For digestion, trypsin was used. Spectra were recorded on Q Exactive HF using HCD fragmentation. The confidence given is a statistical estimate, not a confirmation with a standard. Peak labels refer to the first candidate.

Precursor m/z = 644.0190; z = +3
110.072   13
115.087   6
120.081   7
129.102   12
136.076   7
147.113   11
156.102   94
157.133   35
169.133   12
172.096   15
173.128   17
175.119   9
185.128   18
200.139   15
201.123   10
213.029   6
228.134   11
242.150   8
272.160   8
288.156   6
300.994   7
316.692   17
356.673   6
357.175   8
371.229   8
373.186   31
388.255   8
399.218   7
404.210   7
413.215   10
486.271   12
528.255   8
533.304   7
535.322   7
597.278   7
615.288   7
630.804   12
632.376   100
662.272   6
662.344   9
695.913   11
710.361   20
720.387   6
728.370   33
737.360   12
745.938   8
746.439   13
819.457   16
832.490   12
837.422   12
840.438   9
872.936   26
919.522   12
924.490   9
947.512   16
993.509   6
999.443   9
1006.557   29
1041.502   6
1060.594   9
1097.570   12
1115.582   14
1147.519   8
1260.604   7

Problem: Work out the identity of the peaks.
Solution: y1+ +K 147.113; y3+ +QI 388.255; y4+ +F 535.322; y5+ +P 632.376; y5++ 316.692; y6+ +K[Lactyl] 832.490; y7+ +S 919.522; y8+ +S 1006.557; b2+ +LN 228.134; b4+ +YH 528.255; b5+ +S 615.288; b6+ +L 728.370; b7++ +P 413.215; b8+ +V 924.490; y1-H2O+ 129.102; y3-NH3+ 371.229; b3-H2O+ 373.186; b5-H2O+ 597.278; b6-H2O+ 710.361; b7-H2O++ 404.210; b9-H2O+ 993.509; a2+ 200.139; internal SL-CO 173.128; internal SL 201.123; internal QI 242.150; internal SK[Lactyl] 288.156; internal PFQI 486.271; immonium H 110.072; immonium F 120.081; immonium Y 136.076

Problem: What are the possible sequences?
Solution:
  LNYHSLPVSSK[Lactyl]PFQIK (90%)

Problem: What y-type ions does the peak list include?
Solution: y1, y3, y4, y5, y6, y7 and y8.